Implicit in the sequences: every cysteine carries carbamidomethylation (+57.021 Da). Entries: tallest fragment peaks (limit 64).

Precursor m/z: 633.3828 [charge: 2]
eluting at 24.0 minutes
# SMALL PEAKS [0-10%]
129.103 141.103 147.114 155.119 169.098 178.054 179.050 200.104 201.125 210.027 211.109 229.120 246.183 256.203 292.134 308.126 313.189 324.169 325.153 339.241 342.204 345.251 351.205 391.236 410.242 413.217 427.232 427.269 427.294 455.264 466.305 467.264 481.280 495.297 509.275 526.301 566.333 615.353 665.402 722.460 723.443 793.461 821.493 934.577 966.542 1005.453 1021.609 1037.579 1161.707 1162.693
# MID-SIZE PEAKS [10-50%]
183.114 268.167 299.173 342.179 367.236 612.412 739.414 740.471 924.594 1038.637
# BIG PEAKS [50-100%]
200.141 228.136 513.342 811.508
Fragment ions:
- 200.141: a2
- 811.508: y8
- 513.342: y5
- 228.136: b2
- 1038.637: y10
- 342.179: b3
- 612.412: y6
- 924.594: y9
- 740.471: y7
- 299.173: NIA internal
- 367.236: VPAV internal
- 268.167: VPA internal
- 526.301: b5
- 723.443: y7-NH3
- 455.264: b4
- 246.183: y2
- 427.232: NIAQ internal
- 509.275: b5-NH3
- 1021.609: y10-NH3
- 147.114: y1
- 325.153: b3-NH3
- 211.109: b2-NH3
- 345.251: y3
- 141.103: PA-CO internal
- 200.104: AQ internal
- 427.269: a4
- 324.169: b3-H2O
- 129.103: y1-H2O
- 169.098: PA internal
- 313.189: IAQ internal
Candidate peptides:
- NINIAQVPAVVK (prob. 0.99)
Precursor error: +0.6 ppm
Cleavages seen: 9 of 11
Source protein: PepSY domain-containing protein (KsCSTR_12210, Q1PY86)
Observed mass: 1264.751 Da

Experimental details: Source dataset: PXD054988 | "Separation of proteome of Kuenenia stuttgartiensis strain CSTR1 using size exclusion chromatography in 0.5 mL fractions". The sample was sourced from Candidatus Kuenenia stuttgartensis. Conditions of this sample: run type: fraction series; strain: CSTR1; material: cell extract; extract: size exclusion fraction F17 (0.5 mL); fraction: F17. For digestion, trypsin was used. Fragment spectra were generated by HCD and measured on Orbitrap Fusion.